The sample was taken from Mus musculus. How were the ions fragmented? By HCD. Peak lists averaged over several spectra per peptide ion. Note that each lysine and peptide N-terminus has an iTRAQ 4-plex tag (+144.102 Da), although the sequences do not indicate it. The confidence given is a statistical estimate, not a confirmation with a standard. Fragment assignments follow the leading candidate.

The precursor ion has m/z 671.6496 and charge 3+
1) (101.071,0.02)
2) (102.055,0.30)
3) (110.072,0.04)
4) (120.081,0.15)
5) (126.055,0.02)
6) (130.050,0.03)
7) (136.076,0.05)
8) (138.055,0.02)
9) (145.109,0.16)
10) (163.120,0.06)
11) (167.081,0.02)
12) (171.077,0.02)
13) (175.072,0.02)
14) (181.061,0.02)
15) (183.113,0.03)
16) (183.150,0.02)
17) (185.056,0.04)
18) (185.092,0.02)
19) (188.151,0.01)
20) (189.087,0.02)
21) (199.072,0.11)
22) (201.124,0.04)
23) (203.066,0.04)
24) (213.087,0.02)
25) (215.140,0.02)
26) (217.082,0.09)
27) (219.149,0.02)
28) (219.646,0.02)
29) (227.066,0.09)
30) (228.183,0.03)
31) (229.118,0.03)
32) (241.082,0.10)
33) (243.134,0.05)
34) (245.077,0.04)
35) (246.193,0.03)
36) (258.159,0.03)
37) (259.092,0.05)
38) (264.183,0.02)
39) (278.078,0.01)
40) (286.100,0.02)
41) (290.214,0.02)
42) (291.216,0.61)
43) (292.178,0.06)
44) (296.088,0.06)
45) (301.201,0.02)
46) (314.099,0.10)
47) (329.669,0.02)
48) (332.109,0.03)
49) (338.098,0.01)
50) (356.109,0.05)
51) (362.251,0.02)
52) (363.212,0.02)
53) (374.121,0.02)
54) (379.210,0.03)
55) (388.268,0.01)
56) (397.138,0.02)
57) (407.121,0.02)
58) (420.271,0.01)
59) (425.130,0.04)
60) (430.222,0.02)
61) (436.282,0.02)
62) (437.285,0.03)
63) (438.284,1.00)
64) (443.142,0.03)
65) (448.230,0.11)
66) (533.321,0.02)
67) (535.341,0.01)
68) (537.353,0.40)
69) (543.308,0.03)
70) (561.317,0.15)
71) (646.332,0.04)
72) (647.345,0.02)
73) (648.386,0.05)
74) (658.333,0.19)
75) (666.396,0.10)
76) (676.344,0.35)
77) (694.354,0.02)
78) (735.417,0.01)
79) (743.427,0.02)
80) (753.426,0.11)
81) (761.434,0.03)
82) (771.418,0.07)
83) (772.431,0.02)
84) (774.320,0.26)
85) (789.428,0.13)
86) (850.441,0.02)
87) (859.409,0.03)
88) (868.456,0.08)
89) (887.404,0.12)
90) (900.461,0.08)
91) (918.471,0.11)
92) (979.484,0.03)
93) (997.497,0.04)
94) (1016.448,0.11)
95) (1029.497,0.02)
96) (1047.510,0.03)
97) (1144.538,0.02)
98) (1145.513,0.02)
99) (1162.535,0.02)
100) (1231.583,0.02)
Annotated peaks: 291.216 (y1), 438.284 (y2), 219.646 (y2^2), 537.353 (y3), 666.396 (y4), 753.426 (y5), 868.456 (y6), 997.497 (y7), 292.178 (b1), 379.210 (b2), 774.320 (b5), 887.404 (b6), 1016.448 (b7), 420.271 (y2-H2O), 648.386 (y4-H2O), 735.417 (y5-H2O), 850.441 (y6-H2O), 979.484 (y7-H2O), 448.230 (b3-H3PO4), 561.317 (b4-H3PO4), 676.344 (b5-H3PO4), 789.428 (b6-H3PO4), 918.471 (b7-H3PO4), 1047.510 (b8-H3PO4), 1162.535 (b9-H3PO4), 264.183 (a1), 859.409 (a6), 175.072 (int(DS-CO)), 185.056 (int(DS-H2O)), 189.087 (int(SE-CO)), 199.072 (int(SE-H2O)), 201.124 (int(LD-CO)), 203.066 (int(DS)), 215.140 (int(LE-CO)), 217.082 (int(SE)), 227.066 (int(ED-H2O)), 229.118 (int(LD)), 241.082 (int(EE-H2O)), 243.134 (int(LE)), 245.077 (int(ED)), 259.092 (int(EE)), 314.099 (int(EDS-H2O)), 332.109 (int(EDS)), 356.109 (int(EED-H2O)), 374.121 (int(EED)), 102.055 (immonium E), 120.081 (immonium F), 145.109 (tag ion)
Proposed peptide: FSS(+79.97)LDLEEDSEVFK
Match probability: 0.95
Modified residues: phosphorylation on S3 | Matched intensity: 79% | Taxon: Mus musculus | Residues the ladder does not order: S3-D5